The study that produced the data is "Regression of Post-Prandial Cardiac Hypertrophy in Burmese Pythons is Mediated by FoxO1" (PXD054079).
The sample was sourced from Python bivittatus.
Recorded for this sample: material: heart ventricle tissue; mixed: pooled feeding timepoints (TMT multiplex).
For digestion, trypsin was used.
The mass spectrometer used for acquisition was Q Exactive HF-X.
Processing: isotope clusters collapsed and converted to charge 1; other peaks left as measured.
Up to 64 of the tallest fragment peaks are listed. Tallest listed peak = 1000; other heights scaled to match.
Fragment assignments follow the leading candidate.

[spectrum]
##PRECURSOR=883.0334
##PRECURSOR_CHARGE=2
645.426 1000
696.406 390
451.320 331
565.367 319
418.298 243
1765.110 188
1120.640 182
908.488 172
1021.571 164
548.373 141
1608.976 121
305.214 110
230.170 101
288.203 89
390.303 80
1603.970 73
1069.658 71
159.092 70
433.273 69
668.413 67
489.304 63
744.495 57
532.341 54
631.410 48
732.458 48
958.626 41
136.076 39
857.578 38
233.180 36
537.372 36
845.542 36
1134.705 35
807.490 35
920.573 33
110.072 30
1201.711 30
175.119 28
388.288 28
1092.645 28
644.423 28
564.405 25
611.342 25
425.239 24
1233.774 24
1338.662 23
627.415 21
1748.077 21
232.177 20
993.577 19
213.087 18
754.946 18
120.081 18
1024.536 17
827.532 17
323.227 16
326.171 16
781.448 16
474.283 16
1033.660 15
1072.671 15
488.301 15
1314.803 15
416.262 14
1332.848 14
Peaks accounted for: 451.320: y1 +K(tmtpro) | 548.373: y2 +P | 645.426: y3 +P | 744.495: y4 +V | 857.578: y5 +L | 1069.658: y7 +PN(deam) | 418.298: b1 +(tmtpro)-L | 565.367: b2 +F | 696.406: b3 +M | 908.488: b5 +PN(deam) | 1021.571: b6 +L | 1120.640: b7 +V | 627.415: y3-H2O | 390.303: a1 | 537.372: a2 | 668.413: a3 | 993.577: a6 | 1092.645: a7 | 213.087: internal-PN(deam) | 326.171: internal-PN(deam)L | 425.239: internal-PN(deam)LV | 120.081: immonium F | 305.214: cleaved tag
Top candidate: (tmtpro)-LFMPN(deam)LVPPK(tmtpro)
Confidence: 0.98
PTMs: a TMTpro tag on the N-terminus, deamidation on N5 and a TMTpro tag on K10; Precursor mass error: +1.0 ppm; Backbone bonds with an ion: 8 of 9; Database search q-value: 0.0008; Species: Python bivittatus; Residues whose order the peaks leave open: P4-N5